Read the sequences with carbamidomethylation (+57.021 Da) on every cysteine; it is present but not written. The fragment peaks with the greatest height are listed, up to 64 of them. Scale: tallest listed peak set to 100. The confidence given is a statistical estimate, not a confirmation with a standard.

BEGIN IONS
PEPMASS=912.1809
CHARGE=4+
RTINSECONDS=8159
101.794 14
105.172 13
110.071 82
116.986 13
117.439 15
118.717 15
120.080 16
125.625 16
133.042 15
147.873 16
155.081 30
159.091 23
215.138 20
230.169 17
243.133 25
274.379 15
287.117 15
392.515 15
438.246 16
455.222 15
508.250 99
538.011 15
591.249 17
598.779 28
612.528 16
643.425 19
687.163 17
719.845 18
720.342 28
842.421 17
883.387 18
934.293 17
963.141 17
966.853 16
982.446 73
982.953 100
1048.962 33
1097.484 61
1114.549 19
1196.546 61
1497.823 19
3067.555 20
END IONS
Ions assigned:
- 508.250: b4
- 883.387: b7
- 982.446: b8
- 1097.484: b9
- 1196.546: b10
- 598.779: b10 2+
- 719.845: b12 2+
- 720.342: y5-NH3
- 155.081: internal PG
- 215.138: internal EL-CO
- 243.133: internal EL
- 591.249: internal QEFW
- 110.071: H immonium
- 120.080: F immonium
- 133.042: C(cam) immonium
- 159.091: W immonium
Proposed sequence: HELQPYDVDVIEIMPGCFETGIHDIQEFWK (weak)
Measured neutral mass: 3644.694 Da

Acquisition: The sample material stems from Brugia malayi. The study maps N-linked glycosylation sites across the proteome of the filarial parasite Brugia malayi at three host stages: adult female worms, adult male worms and microfilariae. Tryptic peptides were deglycosylated with PNGase F in 18O water, either without enrichment (total) or after Fbs1-GYR enrichment of N-glycopeptides. Each stage sample was a pooled lysate analysed in technical triplicate. Experimental condition: material: whole worms; time: adult female; treatment: PNGase F deglycosylation in 18O water; extract: total tryptic peptides (no enrichment). Proteins were proteolysed with trypsin. MS/MS on Q Exactive, fragmentation by HCD.